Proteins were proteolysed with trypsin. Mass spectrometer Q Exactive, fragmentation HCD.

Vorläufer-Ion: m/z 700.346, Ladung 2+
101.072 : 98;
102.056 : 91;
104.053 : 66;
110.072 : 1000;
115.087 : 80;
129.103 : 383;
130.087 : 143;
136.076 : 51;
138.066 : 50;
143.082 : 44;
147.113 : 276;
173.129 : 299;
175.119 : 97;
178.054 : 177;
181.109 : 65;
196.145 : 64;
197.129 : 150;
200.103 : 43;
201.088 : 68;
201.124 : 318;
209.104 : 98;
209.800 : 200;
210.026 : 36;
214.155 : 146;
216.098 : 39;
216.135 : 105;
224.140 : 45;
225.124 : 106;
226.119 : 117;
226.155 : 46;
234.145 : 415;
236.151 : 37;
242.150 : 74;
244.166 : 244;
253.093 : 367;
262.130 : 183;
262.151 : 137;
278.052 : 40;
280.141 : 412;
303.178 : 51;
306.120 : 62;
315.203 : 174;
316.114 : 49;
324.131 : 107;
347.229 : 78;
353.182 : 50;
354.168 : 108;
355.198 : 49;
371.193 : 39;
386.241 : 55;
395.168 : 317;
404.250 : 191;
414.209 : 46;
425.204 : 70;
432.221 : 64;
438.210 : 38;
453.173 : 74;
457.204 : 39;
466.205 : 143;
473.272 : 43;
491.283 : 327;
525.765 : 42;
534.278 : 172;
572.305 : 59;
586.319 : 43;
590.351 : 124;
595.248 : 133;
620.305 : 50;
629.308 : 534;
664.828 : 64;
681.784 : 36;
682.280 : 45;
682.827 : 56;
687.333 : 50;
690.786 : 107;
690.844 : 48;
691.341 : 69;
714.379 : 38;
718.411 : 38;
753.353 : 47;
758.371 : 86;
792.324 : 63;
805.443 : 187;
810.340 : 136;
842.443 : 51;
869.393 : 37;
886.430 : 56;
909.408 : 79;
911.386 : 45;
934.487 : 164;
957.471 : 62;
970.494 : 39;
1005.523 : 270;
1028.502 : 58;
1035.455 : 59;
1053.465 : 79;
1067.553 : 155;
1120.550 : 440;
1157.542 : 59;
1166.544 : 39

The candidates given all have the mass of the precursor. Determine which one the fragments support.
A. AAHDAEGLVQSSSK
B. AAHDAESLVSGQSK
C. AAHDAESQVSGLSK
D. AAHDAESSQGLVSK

AAHDAESQVSGLSK, labeled C. Matched b and y fragment ions: 14 for A, 16 for B, 23 for C and 16 for D.

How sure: confident, 99%
Peaks accounted for:
Imm-Q: 101.07
Imm-E: 102.06
Imm-H: 110.07
a2: 115.09
y1-H2O: 129.10
y1-NH3: 130.09
b2: 143.08
y1: 147.11
internal-LS-CO: 173.13
internal-AH-CO: 181.11
internal-AE: 201.09
internal-LS: 201.12
internal-AH: 209.10
internal-SQ: 216.10
y2-H2O: 216.14
y2: 234.15
internal-HD: 253.09
b3-H2O: 262.13
b3: 280.14
internal-DAE: 316.11
internal-AHD: 324.13
y3: 347.23
y4-H2O: 386.24
b4: 395.17
y4: 404.25
a5: 438.21
internal-HDAE: 453.17
b5: 466.21
y5-H2O: 473.27
y5: 491.28
y6: 590.35
b6: 595.25
y12-H2O²⁺: 620.31
y12²⁺: 629.31
y13²⁺: 664.83
b7: 682.28
precursor-H2O²⁺: 691.34
y7: 718.41
b8-H2O: 792.32
y8: 805.44
b8: 810.34
b9: 909.41
y9: 934.49
y10: 1005.52
b11-H2O: 1035.46
b11: 1053.47
y11: 1120.55
b12: 1166.54